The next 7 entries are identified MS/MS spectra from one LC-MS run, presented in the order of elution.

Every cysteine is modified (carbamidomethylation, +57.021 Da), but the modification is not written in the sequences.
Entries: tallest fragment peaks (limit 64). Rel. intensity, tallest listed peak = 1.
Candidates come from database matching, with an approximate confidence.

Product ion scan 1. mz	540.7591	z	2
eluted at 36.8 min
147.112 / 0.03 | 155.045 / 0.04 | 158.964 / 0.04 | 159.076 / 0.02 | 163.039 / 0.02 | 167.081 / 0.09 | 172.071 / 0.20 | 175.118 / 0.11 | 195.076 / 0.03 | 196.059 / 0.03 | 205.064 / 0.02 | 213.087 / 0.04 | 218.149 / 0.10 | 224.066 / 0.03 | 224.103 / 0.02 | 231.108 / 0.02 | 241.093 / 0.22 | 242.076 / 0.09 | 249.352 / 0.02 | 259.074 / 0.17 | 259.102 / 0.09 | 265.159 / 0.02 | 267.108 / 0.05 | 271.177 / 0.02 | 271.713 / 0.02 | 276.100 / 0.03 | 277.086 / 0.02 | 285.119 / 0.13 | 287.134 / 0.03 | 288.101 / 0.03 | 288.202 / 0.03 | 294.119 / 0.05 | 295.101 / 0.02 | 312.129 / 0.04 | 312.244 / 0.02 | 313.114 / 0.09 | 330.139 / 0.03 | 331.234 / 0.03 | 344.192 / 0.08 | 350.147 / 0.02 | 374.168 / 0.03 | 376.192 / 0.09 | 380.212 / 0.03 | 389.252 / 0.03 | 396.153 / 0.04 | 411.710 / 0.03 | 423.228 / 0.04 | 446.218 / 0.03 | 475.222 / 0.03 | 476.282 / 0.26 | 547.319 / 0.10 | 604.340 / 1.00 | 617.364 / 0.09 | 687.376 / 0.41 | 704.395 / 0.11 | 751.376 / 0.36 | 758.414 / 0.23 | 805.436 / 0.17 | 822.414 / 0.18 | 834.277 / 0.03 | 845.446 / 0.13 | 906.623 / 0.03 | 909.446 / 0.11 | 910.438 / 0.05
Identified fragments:
155.045 → b2-NH3+
159.076 → internal-SA
172.071 → b2+
175.118 → y1+
205.064 → internal-M[+15.9949]G
231.108 → a3+
241.093 → b3-H2O+
242.076 → b3-NH3+
259.102 → b3+
265.159 → y5-H2O++
271.177 → y2-NH3+
276.100 → internal-AM[+15.9949]G
288.202 → y2+
312.129 → b4-H2O+
313.114 → b4-NH3+
330.139 → b4+
344.192 → y7-CH4SO++
376.192 → y7++
389.252 → y3+
411.710 → y8++
446.218 → y9-H2O++
476.282 → y4+
547.319 → y5+
604.340 → y6+
687.376 → y7-CH4SO+
751.376 → y7+
758.414 → y8-CH4SO+
822.414 → y8+
845.446 → y9-CH4SO+
909.446 → y9+
Sequences that fit: {"GNSAM[+15.9949]GASTLR": "99%"}
Mods: oxidation on M5; Backbone bonds with an ion: 9 of 10; Protein match: Outer membrane protein beta-barrel domain-containing protein (B9G79_15060, A0A1Z3NBE9); Location: 107-117; Protein's organism: Bdellovibrio bacteriovorus; Residues the ladder does not order: G1-N2

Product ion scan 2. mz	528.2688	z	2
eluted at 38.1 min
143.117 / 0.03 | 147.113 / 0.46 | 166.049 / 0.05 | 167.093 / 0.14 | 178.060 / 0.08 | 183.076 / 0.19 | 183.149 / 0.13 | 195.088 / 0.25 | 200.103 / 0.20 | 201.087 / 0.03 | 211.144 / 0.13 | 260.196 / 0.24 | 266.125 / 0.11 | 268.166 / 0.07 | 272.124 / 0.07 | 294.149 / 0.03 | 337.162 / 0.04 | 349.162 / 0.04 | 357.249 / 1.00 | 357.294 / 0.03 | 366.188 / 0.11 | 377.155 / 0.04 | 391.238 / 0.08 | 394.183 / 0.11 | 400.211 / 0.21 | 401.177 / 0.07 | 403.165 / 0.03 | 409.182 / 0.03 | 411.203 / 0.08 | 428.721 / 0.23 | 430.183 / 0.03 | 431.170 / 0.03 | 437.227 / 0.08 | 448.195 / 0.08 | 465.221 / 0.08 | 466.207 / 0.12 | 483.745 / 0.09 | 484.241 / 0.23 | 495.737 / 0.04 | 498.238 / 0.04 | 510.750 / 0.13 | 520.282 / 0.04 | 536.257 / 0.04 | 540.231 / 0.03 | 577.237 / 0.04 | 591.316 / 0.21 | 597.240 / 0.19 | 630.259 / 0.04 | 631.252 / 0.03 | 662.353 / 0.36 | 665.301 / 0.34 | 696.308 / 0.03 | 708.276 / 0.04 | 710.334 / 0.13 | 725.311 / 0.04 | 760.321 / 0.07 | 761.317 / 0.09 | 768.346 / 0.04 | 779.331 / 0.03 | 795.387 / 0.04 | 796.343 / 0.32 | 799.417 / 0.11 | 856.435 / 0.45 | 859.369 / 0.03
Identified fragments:
147.113 → y1+
167.093 → internal-GH-CO
183.076 → b2-NH3+
195.088 → internal-GH
200.103 → b2+
201.087 → internal-AE
260.196 → y2+
266.125 → internal-GHA
272.124 → internal-AAE
337.162 → internal-GHAA
366.188 → a4+
377.155 → b4-NH3+
391.238 → y3+
394.183 → b4+
400.211 → y7++
403.165 → internal-AAEM
409.182 → internal-HAAE
428.721 → y8++
437.227 → a5+
448.195 → b5-NH3+
465.221 → b5+
483.745 → y9-H2O++
484.241 → y9-NH3++
520.282 → y4+
536.257 → b6+
591.316 → y5+
662.353 → y6+
665.301 → b7+
768.346 → a8+
796.343 → b8+
799.417 → y7+
856.435 → y8+
Sequences that fit: {"AQGHAAEMLK": "99%"}
Mods: none; Backbone bonds with an ion: 8 of 9; Protein match: thioredoxin-dependent peroxiredoxin (bcp, Q6MM40); Location: 142-151; Protein's organism: Bdellovibrio bacteriovorus; Residues the ladder does not order: A1-Q2

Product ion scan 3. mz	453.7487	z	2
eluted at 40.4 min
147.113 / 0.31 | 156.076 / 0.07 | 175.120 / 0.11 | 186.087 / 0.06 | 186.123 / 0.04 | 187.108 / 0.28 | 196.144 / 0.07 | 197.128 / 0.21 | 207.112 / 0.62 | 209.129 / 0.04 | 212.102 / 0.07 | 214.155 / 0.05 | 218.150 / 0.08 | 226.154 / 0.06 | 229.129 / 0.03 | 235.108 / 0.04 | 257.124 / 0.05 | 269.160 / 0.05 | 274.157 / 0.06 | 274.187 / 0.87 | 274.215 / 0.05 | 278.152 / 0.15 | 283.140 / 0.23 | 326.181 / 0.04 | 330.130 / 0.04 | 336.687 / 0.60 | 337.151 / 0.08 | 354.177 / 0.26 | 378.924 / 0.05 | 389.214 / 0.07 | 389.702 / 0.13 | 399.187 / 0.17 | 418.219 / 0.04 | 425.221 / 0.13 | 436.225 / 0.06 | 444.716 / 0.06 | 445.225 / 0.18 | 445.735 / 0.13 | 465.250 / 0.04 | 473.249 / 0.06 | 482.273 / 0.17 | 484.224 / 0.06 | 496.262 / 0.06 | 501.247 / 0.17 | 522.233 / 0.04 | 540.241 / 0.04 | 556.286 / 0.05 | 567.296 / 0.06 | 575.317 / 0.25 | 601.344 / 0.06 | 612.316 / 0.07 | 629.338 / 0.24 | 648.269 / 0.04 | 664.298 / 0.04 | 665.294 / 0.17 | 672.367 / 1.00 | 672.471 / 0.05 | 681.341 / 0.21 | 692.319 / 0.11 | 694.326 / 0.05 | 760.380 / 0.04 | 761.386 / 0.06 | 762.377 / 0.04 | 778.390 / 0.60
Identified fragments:
147.113 → y1+
209.129 → b2-NH3+
226.154 → b2+
257.124 → internal-NAA
278.152 → y2+
283.140 → internal-PNA
354.177 → internal-PNAA
389.702 → y7++
425.221 → y3+
465.250 → b5-NH3+
482.273 → b5+
496.262 → y4+
501.247 → internal-PNAAF
567.296 → y5+
601.344 → a6+
612.316 → b6-NH3+
629.338 → b6+
681.341 → y6+
760.380 → b7+
778.390 → y7+
Sequences that fit: {"KPNAAFMK": "99%"}
Mods: none; Backbone bonds with an ion: 7 of 7; Residues the ladder does not order: none

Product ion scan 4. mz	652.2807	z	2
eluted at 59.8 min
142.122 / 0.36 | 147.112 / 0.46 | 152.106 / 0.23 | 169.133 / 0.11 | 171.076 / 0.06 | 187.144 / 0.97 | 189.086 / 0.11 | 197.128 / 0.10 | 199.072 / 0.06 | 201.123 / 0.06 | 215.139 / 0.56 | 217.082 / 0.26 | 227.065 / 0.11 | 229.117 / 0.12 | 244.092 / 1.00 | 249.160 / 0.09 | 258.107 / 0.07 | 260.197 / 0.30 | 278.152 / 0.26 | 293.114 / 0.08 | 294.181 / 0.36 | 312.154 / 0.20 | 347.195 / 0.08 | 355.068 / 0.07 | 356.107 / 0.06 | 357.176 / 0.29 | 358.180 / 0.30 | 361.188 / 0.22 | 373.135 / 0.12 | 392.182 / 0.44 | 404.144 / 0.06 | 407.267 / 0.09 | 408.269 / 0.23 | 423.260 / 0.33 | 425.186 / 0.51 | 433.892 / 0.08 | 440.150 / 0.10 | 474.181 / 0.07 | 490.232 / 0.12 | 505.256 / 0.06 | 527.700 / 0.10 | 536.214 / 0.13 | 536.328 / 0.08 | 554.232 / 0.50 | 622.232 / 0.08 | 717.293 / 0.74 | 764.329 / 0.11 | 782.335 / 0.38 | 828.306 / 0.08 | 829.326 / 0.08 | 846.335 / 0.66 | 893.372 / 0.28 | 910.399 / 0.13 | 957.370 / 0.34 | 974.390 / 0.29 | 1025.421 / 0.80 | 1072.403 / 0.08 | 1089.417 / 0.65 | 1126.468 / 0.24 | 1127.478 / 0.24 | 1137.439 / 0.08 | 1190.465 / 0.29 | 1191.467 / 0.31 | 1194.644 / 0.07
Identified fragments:
147.112 → y1+
187.144 → a2+
189.086 → internal-TD-CO
197.128 → b2-H2O+
199.072 → internal-TD-H2O
215.139 → b2+
217.082 → internal-TD
244.092 → internal-DQ
258.107 → internal-QE
278.152 → y2+
293.114 → internal-EY
312.154 → b3-H2O+
361.188 → y3-CH4SO+
373.135 → internal-DQE
425.186 → y3+
440.150 → internal-YEM[+15.9949]
474.181 → internal-TDQE
490.232 → y4-CH4SO+
536.214 → y4-H2O+
554.232 → y4+
717.293 → y5+
782.335 → y6-CH4SO+
846.335 → y6+
910.399 → y7-CH4SO+
957.370 → y7-NH3+
974.390 → y7+
1025.421 → y8-CH4SO+
1089.417 → y8+
1126.468 → y9-CH4SO+
1127.478 → y9-CH4SO+ M+1
1190.465 → y9+
1191.467 → y9+ M+1
Sequences that fit: {"LTDQEYEM[+15.9949]MK": "95%", "LTDQEYEMM[+15.9949]K": "5%"}
Too few site-determining ions to place the modification firmly.
Mods: oxidation on M8; Backbone bonds with an ion: 9 of 9; Protein match: Putative integral membrane protein containing HD domain (Bd2421, Q6MKH2); Location: 83-92; Protein's organism: Bdellovibrio bacteriovorus; Residues the ladder does not order: none

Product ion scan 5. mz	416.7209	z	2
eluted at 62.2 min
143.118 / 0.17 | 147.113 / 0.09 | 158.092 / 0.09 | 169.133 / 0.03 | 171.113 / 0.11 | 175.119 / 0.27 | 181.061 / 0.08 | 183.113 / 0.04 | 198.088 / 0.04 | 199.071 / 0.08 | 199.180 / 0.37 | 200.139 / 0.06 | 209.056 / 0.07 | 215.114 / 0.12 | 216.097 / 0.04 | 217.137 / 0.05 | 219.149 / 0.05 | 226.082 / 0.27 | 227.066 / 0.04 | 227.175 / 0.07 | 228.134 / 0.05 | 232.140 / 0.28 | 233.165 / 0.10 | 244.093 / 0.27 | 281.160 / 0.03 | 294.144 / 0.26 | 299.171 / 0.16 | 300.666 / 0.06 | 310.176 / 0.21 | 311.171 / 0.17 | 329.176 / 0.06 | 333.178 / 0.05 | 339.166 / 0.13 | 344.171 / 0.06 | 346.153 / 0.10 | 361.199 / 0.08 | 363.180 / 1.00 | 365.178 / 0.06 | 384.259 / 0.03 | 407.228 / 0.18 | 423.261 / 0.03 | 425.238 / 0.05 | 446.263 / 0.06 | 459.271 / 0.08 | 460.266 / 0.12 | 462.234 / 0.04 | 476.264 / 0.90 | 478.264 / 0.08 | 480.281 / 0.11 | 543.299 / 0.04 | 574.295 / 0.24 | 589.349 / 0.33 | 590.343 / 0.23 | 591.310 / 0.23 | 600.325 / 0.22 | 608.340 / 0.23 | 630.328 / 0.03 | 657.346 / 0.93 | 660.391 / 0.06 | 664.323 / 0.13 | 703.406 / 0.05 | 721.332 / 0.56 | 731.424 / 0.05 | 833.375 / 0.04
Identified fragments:
158.092 → y1-NH3+
175.119 → y1+
215.114 → y2-NH3+
216.097 → a2+
226.082 → b2-H2O+
227.066 → b2-NH3+
232.140 → y2+
244.093 → b2+
339.166 → b3-H2O+
346.153 → y3-NH3+
363.180 → y3+
476.264 → y4+
589.349 → y5+
Sequences that fit: {"ENIIMGR": "99%"}
Mods: none; Backbone bonds with an ion: 5 of 6; Protein match: DNA-directed RNA polymerase subunit beta' (rpoC, Q6MJ10); Location: 1329-1335; Protein's organism: Bdellovibrio bacteriovorus; Residues the ladder does not order: E1-N2

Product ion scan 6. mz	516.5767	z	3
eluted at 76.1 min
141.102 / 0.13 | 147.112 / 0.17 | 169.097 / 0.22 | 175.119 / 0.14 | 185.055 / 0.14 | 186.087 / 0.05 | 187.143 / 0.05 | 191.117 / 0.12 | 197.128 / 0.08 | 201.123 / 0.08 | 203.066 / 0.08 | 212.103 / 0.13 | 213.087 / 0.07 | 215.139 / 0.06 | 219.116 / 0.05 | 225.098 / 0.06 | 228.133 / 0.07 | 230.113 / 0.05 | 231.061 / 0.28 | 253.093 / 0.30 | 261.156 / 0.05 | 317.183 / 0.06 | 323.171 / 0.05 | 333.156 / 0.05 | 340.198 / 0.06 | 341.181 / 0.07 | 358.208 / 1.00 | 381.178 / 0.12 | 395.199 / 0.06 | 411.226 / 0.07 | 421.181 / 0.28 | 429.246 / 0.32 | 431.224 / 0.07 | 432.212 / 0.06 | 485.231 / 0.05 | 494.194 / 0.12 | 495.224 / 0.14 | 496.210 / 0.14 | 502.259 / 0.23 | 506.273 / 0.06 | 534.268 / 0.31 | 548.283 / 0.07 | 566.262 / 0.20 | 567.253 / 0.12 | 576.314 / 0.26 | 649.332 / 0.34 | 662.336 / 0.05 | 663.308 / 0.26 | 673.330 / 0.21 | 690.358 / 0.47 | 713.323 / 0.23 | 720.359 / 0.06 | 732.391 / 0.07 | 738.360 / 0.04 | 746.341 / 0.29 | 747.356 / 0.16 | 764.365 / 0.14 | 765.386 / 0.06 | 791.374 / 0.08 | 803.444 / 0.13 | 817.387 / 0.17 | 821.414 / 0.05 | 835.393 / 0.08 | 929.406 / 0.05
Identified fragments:
147.112 → y1+
225.098 → a2+
253.093 → b2+
317.183 → y3-CH4SO+
333.156 → internal-FAN
381.178 → y3+
411.226 → internal-PAIE
421.181 → b4+
431.224 → y4-CH4SO+
495.224 → y4+
502.259 → y5-CH4SO+
506.273 → a5+
534.268 → b5+
566.262 → y5+
649.332 → y6-CH4SO+
663.308 → b6+
713.323 → y6+
746.341 → b7-H2O+
764.365 → b7+
817.387 → b8-H2O+
821.414 → y8-CH4SO+
835.393 → b8+
Sequences that fit: {"DHPAIETAFANSM[+15.9949]K": "99%"}
Mods: oxidation on M13; Backbone bonds with an ion: 10 of 13; Protein match: Large ribosomal subunit protein uL10 (rplJ, Q6MJ05); Location: 71-84; Protein's organism: Bdellovibrio bacteriovorus; Residues the ladder does not order: D1-H2, P3-A4, S12-M13

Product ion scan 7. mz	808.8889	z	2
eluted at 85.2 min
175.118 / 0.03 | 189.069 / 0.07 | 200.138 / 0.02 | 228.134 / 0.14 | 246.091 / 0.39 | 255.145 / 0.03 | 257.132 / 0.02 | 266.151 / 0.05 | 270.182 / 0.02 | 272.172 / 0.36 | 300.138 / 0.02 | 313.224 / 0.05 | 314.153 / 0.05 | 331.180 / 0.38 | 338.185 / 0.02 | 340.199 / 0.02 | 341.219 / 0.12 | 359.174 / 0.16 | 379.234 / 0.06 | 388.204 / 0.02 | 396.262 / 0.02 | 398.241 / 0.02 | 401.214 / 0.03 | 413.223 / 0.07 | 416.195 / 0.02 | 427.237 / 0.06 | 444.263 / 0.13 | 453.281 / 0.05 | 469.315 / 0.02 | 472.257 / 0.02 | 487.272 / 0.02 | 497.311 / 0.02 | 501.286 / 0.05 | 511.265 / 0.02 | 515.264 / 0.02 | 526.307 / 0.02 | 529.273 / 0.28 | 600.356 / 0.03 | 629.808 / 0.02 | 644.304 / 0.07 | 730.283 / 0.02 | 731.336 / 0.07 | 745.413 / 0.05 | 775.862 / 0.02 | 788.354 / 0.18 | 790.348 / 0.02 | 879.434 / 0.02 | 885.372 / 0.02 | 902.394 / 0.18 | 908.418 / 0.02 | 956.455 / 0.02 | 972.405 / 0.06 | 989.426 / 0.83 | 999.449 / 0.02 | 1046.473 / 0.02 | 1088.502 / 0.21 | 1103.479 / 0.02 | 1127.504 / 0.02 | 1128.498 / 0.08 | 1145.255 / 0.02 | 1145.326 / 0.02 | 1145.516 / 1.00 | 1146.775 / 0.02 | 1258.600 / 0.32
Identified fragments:
175.118 → y1+
189.069 → b2+
228.134 → internal-GGL
246.091 → b3+
255.145 → y2-NH3+
270.182 → internal-LGV
272.172 → y2+
331.180 → a4+
341.219 → internal-GGLL
359.174 → b4+
401.214 → y3+
444.263 → a5+
472.257 → b5+
511.265 → b6-H2O+
629.808 → y12++
644.304 → y5+
731.336 → y6+
788.354 → y7+
885.372 → y8-NH3+
902.394 → y8+
956.455 → b11-NH3+
972.405 → y9-NH3+
989.426 → y9+
1088.502 → b12+
1127.504 → y11-H2O+
1128.498 → y11-NH3+
1145.516 → y11+
1258.600 → y12+
Sequences that fit: {"MGGLLGVSNGSDQEPR": "99%"}
Mods: none; Backbone bonds with an ion: 13 of 15; Protein match: Probable cytosol aminopeptidase (pepA, Q6MH10); Location: 229-244; Protein's organism: Bdellovibrio bacteriovorus; Residues the ladder does not order: M1-G2, G6-V7

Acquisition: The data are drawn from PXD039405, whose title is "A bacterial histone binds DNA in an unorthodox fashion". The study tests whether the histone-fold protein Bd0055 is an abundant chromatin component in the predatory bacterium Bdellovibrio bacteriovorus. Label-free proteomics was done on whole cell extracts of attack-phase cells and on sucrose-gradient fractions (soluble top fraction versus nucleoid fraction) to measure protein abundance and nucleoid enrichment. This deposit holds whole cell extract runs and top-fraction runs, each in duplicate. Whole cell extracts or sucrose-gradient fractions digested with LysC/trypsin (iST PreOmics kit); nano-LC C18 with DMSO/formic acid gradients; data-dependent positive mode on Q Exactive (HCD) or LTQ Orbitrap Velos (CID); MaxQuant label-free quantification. Sample conditions: organism: Bdellovibrio bacteriovorus; material: cells; extract: whole cell extract; method: Q Exactive, HCD, 120 min gradient. The proteins underwent trypsin digestion. Fragmentation: HCD.